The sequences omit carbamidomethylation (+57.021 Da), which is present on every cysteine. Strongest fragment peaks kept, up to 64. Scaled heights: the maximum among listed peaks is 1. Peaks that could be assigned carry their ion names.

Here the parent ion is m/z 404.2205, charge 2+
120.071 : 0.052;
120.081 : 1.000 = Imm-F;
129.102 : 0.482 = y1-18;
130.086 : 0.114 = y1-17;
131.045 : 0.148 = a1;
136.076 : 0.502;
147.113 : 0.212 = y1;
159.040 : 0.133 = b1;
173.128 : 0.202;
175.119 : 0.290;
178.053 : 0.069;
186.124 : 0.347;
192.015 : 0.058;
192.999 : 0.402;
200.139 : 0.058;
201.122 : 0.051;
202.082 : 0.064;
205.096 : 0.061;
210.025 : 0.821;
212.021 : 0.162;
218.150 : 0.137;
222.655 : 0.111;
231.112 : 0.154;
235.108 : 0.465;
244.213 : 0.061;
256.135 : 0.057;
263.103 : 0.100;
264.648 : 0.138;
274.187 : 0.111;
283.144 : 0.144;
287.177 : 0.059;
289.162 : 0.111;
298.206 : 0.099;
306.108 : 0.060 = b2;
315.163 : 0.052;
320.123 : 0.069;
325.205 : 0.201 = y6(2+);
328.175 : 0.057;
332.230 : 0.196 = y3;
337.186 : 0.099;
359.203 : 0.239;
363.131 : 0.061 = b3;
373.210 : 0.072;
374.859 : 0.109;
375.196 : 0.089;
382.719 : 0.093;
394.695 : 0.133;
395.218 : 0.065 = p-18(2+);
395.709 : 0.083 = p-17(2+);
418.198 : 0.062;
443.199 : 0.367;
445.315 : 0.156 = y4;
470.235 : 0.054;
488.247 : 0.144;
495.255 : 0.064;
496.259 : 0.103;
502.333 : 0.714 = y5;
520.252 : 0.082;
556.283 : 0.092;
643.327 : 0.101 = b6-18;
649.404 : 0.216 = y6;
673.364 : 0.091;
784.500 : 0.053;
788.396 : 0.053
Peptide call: [Carbamyl]-DFGLGKK
Chance of being right: 0.85
Elemental formula: C36H58N10O11 | Calculated monoisotopic mass: 806.4287 Da | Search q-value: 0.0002 | Protein's organism: Mus musculus

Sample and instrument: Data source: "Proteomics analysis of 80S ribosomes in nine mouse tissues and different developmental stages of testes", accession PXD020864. Species of origin: Mus musculus. 80S monosomes isolated; proteins extracted in urea buffer, trypsin digested, desalted on tC18 Sep-Pak; nanoLC (Easy-nLC 1200, PepMap C18 trap and 25 cm analytical column) coupled to Orbitrap Fusion Lumos. Sample details: material: liver; time: adult; extract: 80S ribosome (monosome) proteins. The digestion used trypsin. Note that the data were acquired on Orbitrap Fusion Lumos with HCD fragmentation.